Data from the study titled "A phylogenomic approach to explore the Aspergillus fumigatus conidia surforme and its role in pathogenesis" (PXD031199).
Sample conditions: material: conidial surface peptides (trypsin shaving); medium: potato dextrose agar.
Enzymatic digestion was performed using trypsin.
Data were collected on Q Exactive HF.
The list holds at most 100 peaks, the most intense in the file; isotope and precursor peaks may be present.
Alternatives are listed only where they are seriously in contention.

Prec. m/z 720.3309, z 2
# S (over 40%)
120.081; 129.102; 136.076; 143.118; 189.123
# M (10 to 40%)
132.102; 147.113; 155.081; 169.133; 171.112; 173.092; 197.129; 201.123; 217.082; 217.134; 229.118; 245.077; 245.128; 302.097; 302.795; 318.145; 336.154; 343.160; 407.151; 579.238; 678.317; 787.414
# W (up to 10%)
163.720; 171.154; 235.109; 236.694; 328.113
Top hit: ATYAGDVTDIDEGI [90%]
Molecular formula: C61H94N14O26
Precursor mass error: +0.6 ppm
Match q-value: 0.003
Observed mass: 1438.647 Da
Peptide ends: one end was not made by the enzyme
Order taken from the database: A1-T2, A4-D6, T8-E12
Ion assignments:
132.102	y1
136.076	imm Y
155.081	b2-H2O
171.112	y2-H2O
173.092	b2
189.123	y2
302.097	int DEG
318.145	b3-H2O
336.154	b3
343.160	int AGDV
579.238	b6
678.317	b7